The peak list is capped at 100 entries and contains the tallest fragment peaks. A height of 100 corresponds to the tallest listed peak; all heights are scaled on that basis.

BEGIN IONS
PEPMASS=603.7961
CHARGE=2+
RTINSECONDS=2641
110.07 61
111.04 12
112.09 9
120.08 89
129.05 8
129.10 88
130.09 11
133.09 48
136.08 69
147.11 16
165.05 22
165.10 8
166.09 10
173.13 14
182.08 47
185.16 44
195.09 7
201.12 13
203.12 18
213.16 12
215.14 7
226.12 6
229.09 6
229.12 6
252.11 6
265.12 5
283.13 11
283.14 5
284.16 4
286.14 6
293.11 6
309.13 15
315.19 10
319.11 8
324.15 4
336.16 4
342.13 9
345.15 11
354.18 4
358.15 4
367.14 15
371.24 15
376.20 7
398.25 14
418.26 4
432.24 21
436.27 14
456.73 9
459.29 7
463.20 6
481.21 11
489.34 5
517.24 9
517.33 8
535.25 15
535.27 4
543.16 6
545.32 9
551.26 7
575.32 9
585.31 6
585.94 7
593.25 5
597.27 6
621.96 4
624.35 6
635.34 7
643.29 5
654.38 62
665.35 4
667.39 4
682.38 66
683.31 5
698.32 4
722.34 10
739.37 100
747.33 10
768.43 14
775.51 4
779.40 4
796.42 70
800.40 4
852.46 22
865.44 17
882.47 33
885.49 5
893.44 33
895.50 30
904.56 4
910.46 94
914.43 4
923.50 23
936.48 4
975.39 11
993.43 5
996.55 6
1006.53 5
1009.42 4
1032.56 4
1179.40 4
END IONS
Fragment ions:
166.09	y1 +F
432.24	b3 +FQR
545.32	b4 +I
682.38	b5 +H
796.42	b6 +N
910.46	b7 +N
914.43	y7-NH3
665.35	b5-NH3
779.40	b6-NH3
893.44	b7-NH3
517.33	a4
654.38	a5
768.43	a6
882.47	a7
398.25	int(QRI)
110.07	imm H
112.09	imm R-NH3
120.08	imm F
Assignment: FQRIHNNMF
How sure: near certain, 99%
PTMs: none | Monoisotopic mass: 1205.5764 Da | Precursor error: +1.0 ppm | Bond coverage: 6 of 8 | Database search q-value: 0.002 | Protein match: MAP kinase-activating death domain protein (MADD, Q8WXG6) | Organism: Homo sapiens | Precursor neutral mass: 1205.578 Da

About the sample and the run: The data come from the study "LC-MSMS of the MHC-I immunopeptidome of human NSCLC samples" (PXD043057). Source species: Homo sapiens. Recorded for this sample: material: lung tumor tissue; clinical group: non-small cell lung carcinoma; extract: MHC class I immunoprecipitation (W6/32), eluted peptides. A protease was not used on the sample before the peptides were measured. What were the spectra measured on? orbitrap.